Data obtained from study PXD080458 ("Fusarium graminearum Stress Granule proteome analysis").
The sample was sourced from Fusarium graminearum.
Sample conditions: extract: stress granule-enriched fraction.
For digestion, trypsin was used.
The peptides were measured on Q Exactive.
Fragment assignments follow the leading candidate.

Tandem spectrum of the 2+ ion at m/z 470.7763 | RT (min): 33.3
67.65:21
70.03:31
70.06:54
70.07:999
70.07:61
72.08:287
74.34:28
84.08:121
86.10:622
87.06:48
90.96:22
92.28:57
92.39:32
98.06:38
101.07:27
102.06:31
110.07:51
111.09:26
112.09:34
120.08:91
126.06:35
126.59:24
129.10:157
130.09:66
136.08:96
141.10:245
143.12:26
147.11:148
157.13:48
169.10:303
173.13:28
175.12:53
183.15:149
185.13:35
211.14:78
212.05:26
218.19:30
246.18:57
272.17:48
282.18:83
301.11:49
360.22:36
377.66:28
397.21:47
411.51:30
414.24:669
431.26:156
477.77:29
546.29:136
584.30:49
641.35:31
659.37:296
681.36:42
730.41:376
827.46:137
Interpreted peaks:
| m/z | ion |
|---|---|
| 147.11 | y(1) |
| 246.18 | y(2) |
| 360.22 | y(3) |
| 431.26 | y(4) |
| 546.29 | y(5) |
| 659.37 | y(6) |
| 730.41 | y(7) |
| 827.46 | y(8) |
| 414.24 | y(8)++ |
| 211.14 | b(2) |
| 282.18 | b(3) |
| 129.10 | y(1)-H2O |
| 130.09 | y(1)-NH3 |
| 183.15 | a(2) |
| 141.10 | internal-PA-CO |
| 157.13 | internal-AL-CO |
| 169.10 | internal-PA |
| 185.13 | internal-AL |
| 301.11 | internal-DAN |
| 397.21 | internal-PALD |
| 70.07 | Imm-P |
| 72.08 | Imm-V |
| 84.08 | Imm-K-NH3 |
| 86.10 | Imm-L/I |
| 87.06 | Imm-N |
Peptide matches:
- LPALDANVK | 0.99
Theoretical neutral mass: 939.5389 Da
Precursor error: -0.9 ppm
Intensity explained: 82%
Bond coverage: 8 of 8
Protein: 50S ribosomal protein L24 (FUG_LOCUS296852, A0A2H3HD50)
Organism: Gibberella zeae